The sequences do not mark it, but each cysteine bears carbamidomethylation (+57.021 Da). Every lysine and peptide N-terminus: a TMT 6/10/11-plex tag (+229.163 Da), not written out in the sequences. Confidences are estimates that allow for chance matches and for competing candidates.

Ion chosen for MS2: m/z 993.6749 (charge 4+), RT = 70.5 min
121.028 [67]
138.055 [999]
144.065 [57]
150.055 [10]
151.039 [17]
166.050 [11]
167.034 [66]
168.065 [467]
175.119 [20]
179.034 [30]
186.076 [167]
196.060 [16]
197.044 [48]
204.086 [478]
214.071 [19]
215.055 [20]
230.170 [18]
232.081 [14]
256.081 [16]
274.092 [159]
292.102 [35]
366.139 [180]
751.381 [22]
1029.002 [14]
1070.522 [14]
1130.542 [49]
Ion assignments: no assignments
Interpretation: no peptide assigned

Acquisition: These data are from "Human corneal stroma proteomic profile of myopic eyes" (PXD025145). The sample was prepared from Homo sapiens. Recorded for this sample: run type: fraction series; material: corneal stroma tissue (surgical lenticule); clinical group: myopia; tmt channels: low myopia (3 pools) and high myopia (3 pools); fraction: fraction 5. The peptides result from digestion with trypsin. Measured on Q Exactive (HCD).